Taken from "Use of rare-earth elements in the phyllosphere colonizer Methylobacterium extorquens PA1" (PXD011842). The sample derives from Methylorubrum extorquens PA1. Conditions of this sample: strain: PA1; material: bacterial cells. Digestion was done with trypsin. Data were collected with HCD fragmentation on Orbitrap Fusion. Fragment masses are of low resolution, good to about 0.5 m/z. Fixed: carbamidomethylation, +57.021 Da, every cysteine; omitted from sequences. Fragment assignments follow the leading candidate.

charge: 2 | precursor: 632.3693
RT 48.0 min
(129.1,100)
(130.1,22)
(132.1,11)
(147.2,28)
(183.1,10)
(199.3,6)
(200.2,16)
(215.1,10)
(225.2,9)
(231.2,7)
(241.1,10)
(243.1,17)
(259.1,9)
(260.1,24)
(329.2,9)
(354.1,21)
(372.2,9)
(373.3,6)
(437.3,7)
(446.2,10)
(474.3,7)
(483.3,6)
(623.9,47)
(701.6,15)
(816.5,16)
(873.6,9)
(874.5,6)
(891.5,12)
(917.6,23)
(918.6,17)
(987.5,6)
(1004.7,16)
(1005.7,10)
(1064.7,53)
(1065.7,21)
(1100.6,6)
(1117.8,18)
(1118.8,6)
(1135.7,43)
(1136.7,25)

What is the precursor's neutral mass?
1262.724 Da, which is the difference m/z − 1.00728 multiplied by 2.

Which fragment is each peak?
y1 +K 147.2; y2 +I 260.1; y3 +L 373.3; y4 +T 474.3; y6 +VQ 701.6; y7 +D 816.5; y8 +T 917.6; y9 +F 1064.7; y10 +A 1135.7; b2 +KA 200.2; b8 891.5; b9 +L 1004.7; b10 +I 1117.8; y1-H2O 129.1; b2-NH3 183.1; b3-H2O 329.2; b8-H2O 873.6; b8-H2O(2+) 437.3; b9-NH3 987.5; b10-NH3 1100.6; b9 13C 1005.7; y9 13C 1065.7; b10 13C 1118.8; y10 13C 1136.7

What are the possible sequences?
KAFTDVQTLIK
Estimated confidence: firm, 99%

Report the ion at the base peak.
The ion observed at m/z 129.1 is y1-H2O. It represents the last residue (K), charge 1+ after loss of water.